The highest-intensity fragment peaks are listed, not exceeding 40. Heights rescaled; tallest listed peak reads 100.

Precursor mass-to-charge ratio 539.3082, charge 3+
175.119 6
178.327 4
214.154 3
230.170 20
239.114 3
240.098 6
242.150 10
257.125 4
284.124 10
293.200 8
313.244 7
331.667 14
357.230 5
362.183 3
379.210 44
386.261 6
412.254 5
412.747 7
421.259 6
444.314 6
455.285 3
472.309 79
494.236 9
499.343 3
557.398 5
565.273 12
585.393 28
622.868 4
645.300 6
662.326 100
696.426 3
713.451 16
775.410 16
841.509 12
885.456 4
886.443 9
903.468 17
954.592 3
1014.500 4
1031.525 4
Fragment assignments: {"175.119": "y1+", "214.154": "int. LQ-CO", "230.170": "tag ion", "242.150": "int. LQ", "257.125": "int. QQ", "284.124": "int. PAD", "293.200": "b3++", "331.667": "y6++", "357.230": "b4++", "362.183": "y3-NH3+", "379.210": "y3+", "412.254": "b5-H2O++", "412.747": "b5-NH3++", "421.259": "b5++", "444.314": "a2+", "455.285": "b2-NH3+", "472.309": "b2+", "494.236": "y4+", "557.398": "a3+", "565.273": "y5+", "585.393": "b3+", "645.300": "y6-NH3+", "662.326": "y6+", "696.426": "b4-NH3+", "713.451": "b4+", "775.410": "y7+", "841.509": "b5+", "885.456": "y8-H2O+", "886.443": "y8-NH3+", "903.468": "y8+", "954.592": "b6+", "1014.500": "y9-NH3+", "1031.525": "y9+"}
Candidate: NK[TMT6plex]LQQLPADFGR
Confidence: 0.99
Formula: C69[13C]4H119N20[15N]O20 | Calculated mass: 1614.9045 Da | Share of listed intensity explained: 94% | Bond coverage: 9 of 11 | Organism: Homo sapiens

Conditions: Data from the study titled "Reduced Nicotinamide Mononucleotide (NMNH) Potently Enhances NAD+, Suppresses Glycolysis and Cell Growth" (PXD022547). organism=Homo sapiens. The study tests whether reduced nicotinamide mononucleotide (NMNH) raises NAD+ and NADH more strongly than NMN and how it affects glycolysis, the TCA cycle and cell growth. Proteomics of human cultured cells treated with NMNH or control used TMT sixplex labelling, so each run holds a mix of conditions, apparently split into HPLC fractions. The sample: material: cultured cells. The peptides result from digestion with trypsin. Precursors were fragmented using HCD; instrument: Orbitrap Fusion Lumos.